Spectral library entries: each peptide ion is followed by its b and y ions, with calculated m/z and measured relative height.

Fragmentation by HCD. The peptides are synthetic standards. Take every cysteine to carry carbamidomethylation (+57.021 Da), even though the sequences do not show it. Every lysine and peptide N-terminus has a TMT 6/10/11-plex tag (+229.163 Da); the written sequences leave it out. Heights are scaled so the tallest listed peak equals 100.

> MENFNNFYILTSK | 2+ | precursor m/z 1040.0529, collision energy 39
Masse 361.211, Int. 88 b1
Masse 376.276, Int. 98 y1
Masse 463.308, Int. 98 y2
Masse 490.253, Int. 96 b2
Masse 564.355, Int. 100 y3
Masse 604.296, Int. 84 b3
Masse 677.440, Int. 88 y4
Masse 751.365, Int. 38 b4
Masse 790.524, Int. 36 y5
Masse 865.408, Int. 41 b5
Masse 953.587, Int. 26 y6
Masse 979.451, Int. 62 b6
Masse 1100.655, Int. 11 y7
Masse 1126.519, Int. 47 b7
Masse 1214.698, Int. 6 y8
Masse 1289.582, Int. 32 b8
Masse 1328.741, Int. 7 y9
Masse 1402.666, Int. 17 b9
Masse 1515.750, Int. 8 b10
Masse 1589.853, Int. 3 y11
Masse 1616.798, Int. 2 b11

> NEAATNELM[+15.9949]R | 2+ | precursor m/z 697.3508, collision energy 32
Masse 175.119, Int. 76 y1
Masse 344.213, Int. 41 b1
Masse 435.238, Int. 24 y3
Masse 473.256, Int. 71 b2
Masse 544.293, Int. 29 b3
Masse 615.330, Int. 47 b4
Masse 716.378, Int. 35 b5
Masse 779.372, Int. 6 y6
Masse 830.421, Int. 24 b6
Masse 850.409, Int. 12 y7
Masse 921.446, Int. 18 y8
Masse 959.463, Int. 100 b7
Masse 1050.488, Int. 6 y9
Masse 1072.547, Int. 47 b8
Masse 1219.583, Int. 18 b9

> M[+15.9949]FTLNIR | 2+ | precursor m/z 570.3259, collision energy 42
Masse 175.119, Int. 100 y1
Masse 288.203, Int. 14 y2
Masse 377.206, Int. 7 b1
Masse 402.246, Int. 5 y3
Masse 515.330, Int. 39 y4
Masse 524.274, Int. 5 b2
Masse 616.378, Int. 10 y5
Masse 625.322, Int. 11 b3
Masse 738.406, Int. 3 b4
Masse 763.446, Int. 26 y6
Masse 852.449, Int. 6 b5

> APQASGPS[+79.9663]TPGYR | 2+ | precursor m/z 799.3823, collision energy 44
Masse 175.119, Int. 62 y1
Masse 301.207, Int. 100 b1
Masse 338.182, Int. 6 y2
Masse 395.204, Int. 6 y3
Masse 398.260, Int. 7 b2
Masse 492.257, Int. 49 y4
Masse 526.319, Int. 27 b3
Masse 593.304, Int. 9 y5
Masse 597.356, Int. 21 b4
Masse 684.388, Int. 18 b5
Masse 741.409, Int. 22 b6

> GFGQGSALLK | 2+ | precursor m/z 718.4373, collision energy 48
Masse 287.192, Int. 100 b1
Masse 376.276, Int. 93 y1
Masse 434.260, Int. 51 b2
Masse 489.360, Int. 43 y2
Masse 491.282, Int. 45 b3
Masse 602.444, Int. 22 y3
Masse 619.340, Int. 42 b4
Masse 673.481, Int. 10 y4
Masse 676.362, Int. 42 b5
Masse 760.513, Int. 5 y5
Masse 763.394, Int. 65 b6
Masse 817.534, Int. 8 y6
Masse 834.431, Int. 58 b7
Masse 947.515, Int. 17 b8
Masse 1002.615, Int. 3 y8
Masse 1060.599, Int. 4 b9

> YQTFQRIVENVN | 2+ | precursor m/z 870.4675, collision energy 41
Masse 133.061, Int. 17 y1
Masse 232.129, Int. 9 y2
Masse 393.234, Int. 74 b1
Masse 521.292, Int. 69 b2
Masse 527.288, Int. 57 b6^2
Masse 583.830, Int. 10 b7^2
Masse 622.340, Int. 99 b3
Masse 633.364, Int. 16 b8^2
Masse 697.885, Int. 60 b9^2
Masse 754.907, Int. 76 b10^2
Masse 769.408, Int. 100 b4
Masse 804.441, Int. 11 b11^2
Masse 843.468, Int. 7 y7
Masse 897.467, Int. 66 b5
Masse 971.527, Int. 7 y8
Masse 1053.568, Int. 11 b6
Masse 1118.595, Int. 11 y9
Masse 1166.652, Int. 6 b7
Masse 1219.643, Int. 13 y10
Masse 1347.702, Int. 19 y11
Masse 1394.763, Int. 10 b9
Masse 1508.806, Int. 13 b10

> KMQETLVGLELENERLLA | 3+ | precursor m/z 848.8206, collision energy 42
Masse 203.139, Int. 4 y2
Masse 294.218, Int. 13 b1^2
Masse 359.738, Int. 12 b2^2
Masse 423.767, Int. 34 b3^2
Masse 472.324, Int. 19 y4
Masse 488.289, Int. 69 b4^2
Masse 538.812, Int. 100 b5^2
Masse 587.428, Int. 13 b1
Masse 595.354, Int. 47 b6^2
Masse 601.367, Int. 7 y5
Masse 644.889, Int. 16 b7^2
Masse 673.399, Int. 35 b8^2
Masse 715.410, Int. 14 y6
Masse 718.469, Int. 5 b2
Masse 729.941, Int. 6 b9^2
Masse 794.463, Int. 11 b10^2
Masse 844.452, Int. 9 y7
Masse 846.527, Int. 5 b3
Masse 957.536, Int. 18 y8
Masse 975.570, Int. 7 b4
Masse 1076.617, Int. 9 b5
Masse 1086.579, Int. 9 y9
Masse 1189.702, Int. 5 b6
Masse 1199.663, Int. 3 y10
Masse 1256.684, Int. 26 y11
Masse 1355.753, Int. 11 y12

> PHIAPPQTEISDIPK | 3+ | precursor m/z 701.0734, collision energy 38
Masse 232.645, Int. 2 b2^2
Masse 237.168, Int. 4 y2^2
Masse 289.187, Int. 3 b3^2
Masse 324.705, Int. 10 b4^2
Masse 373.232, Int. 12 b5^2
Masse 376.276, Int. 15 y1
Masse 464.282, Int. 20 b2
Masse 473.328, Int. 100 y2
Masse 485.787, Int. 8 b7^2
Masse 536.311, Int. 5 b8^2
Masse 577.366, Int. 23 b3
Masse 586.413, Int. 12 y3
Masse 600.832, Int. 7 b9^2
Masse 648.403, Int. 71 b4
Masse 700.890, Int. 2 b11^2
Masse 727.409, Int. 3 y11^2
Masse 745.456, Int. 3 b5
Masse 788.472, Int. 12 y5
Masse 901.556, Int. 3 y6
Masse 970.567, Int. 3 b7
Masse 1131.646, Int. 1 y8
Masse 1200.657, Int. 1 b9

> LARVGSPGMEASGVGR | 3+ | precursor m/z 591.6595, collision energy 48
Masse 175.119, Int. 100 y1
Masse 232.140, Int. 17 y2
Masse 285.700, Int. 18 b3^2
Masse 331.209, Int. 14 y3
Masse 343.254, Int. 37 b1
Masse 388.230, Int. 14 y4
Masse 407.261, Int. 7 b6^2
Masse 414.291, Int. 27 b2
Masse 475.262, Int. 28 y5
Masse 484.298, Int. 24 b8^2
Masse 546.299, Int. 49 y6
Masse 549.818, Int. 20 b9^2
Masse 614.339, Int. 49 b10^2
Masse 649.858, Int. 12 b11^2
Masse 675.342, Int. 22 y7
Masse 693.374, Int. 6 b12^2
Masse 721.885, Int. 7 b13^2
Masse 806.383, Int. 10 y8
Masse 813.514, Int. 4 b6
Masse 863.404, Int. 23 y9
Masse 960.457, Int. 20 y10
Masse 967.589, Int. 6 b8
Masse 1104.510, Int. 10 y12
Masse 1203.579, Int. 7 y13
Masse 1227.672, Int. 3 b10

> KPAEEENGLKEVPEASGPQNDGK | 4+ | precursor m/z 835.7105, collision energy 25
Masse 433.297, Int. 50 y2
Masse 444.243, Int. 93 y6^2
Masse 472.754, Int. 46 y7^2
Masse 516.270, Int. 25 y8^2
Masse 548.324, Int. 24 y3
Masse 551.788, Int. 14 y9^2
Masse 571.827, Int. 7 b6^2
Masse 628.848, Int. 6 b7^2
Masse 638.370, Int. 14 b11^3
Masse 662.367, Int. 44 y4
Masse 664.836, Int. 42 y11^2
Masse 671.393, Int. 100 b12^3
Masse 746.758, Int. 10 b14^3
Masse 770.437, Int. 30 b15^3
Masse 799.447, Int. 25 b16^3
Masse 818.455, Int. 38 b17^3
Masse 887.478, Int. 21 y6
Masse 893.492, Int. 39 b19^3
Masse 931.506, Int. 16 b20^3
Masse 944.500, Int. 17 y7
Masse 969.848, Int. 43 b21^3
Masse 1006.585, Int. 52 b12^2
Masse 1031.532, Int. 18 y8
Masse 1102.569, Int. 9 y9
Masse 1119.633, Int. 13 b14^2
Masse 1155.151, Int. 40 b15^2
Masse 1198.667, Int. 47 b16^2
Masse 1227.178, Int. 71 b17^2
Masse 1328.664, Int. 27 y11

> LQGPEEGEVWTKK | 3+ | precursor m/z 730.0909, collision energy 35
Masse 343.254, Int. 80 b1
Masse 376.276, Int. 100 y1
Masse 471.313, Int. 60 b2
Masse 510.834, Int. 60 y4^2
Masse 528.334, Int. 40 b3
Masse 560.368, Int. 60 y5^2
Masse 653.400, Int. 40 y7^2
Masse 717.922, Int. 20 y8^2
Masse 754.430, Int. 20 b5
Masse 830.969, Int. 40 y10^2
Masse 834.581, Int. 40 y3
Masse 859.480, Int. 80 y11^2
Masse 883.472, Int. 40 b6
Masse 923.509, Int. 40 y12^2
Masse 1020.661, Int. 40 y4
Masse 1069.536, Int. 60 b8
Masse 1168.605, Int. 40 b9

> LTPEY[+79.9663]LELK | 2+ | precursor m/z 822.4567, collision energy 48
Masse 343.254, Int. 100 b1
Masse 376.276, Int. 55 y1
Masse 444.302, Int. 48 b2
Masse 489.360, Int. 32 y2
Masse 541.355, Int. 2 b3
Masse 618.402, Int. 14 y3
Masse 670.397, Int. 17 b4
Masse 731.486, Int. 8 y4
Masse 913.427, Int. 5 b5
Masse 974.516, Int. 2 y5
Masse 1026.511, Int. 1 b6
Masse 1155.554, Int. 2 b7
Masse 1200.611, Int. 2 y7

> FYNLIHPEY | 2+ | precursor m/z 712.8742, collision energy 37
Masse 182.081, Int. 2 y1
Masse 311.124, Int. 3 y2
Masse 377.239, Int. 9 b1
Masse 408.177, Int. 24 y3
Masse 509.290, Int. 4 b6^2
Masse 540.302, Int. 11 b2
Masse 545.235, Int. 3 y4
Masse 557.816, Int. 1 b7^2
Masse 622.337, Int. 1 b8^2
Masse 654.345, Int. 67 b3
Masse 767.429, Int. 100 b4
Masse 880.513, Int. 67 b5
Masse 1017.572, Int. 8 b6

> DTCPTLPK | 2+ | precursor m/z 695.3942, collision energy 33
Masse 345.197, Int. 27 b1
Masse 376.276, Int. 8 y1
Masse 392.760, Int. 1 y5^2
Masse 446.245, Int. 15 b2
Masse 473.328, Int. 100 y2
Masse 586.413, Int. 10 y3
Masse 606.275, Int. 32 b3
Masse 703.328, Int. 2 b4
Masse 784.513, Int. 29 y5
Masse 804.376, Int. 16 b5
Masse 917.460, Int. 26 b6
Masse 944.544, Int. 5 y6
Masse 1045.591, Int. 6 y7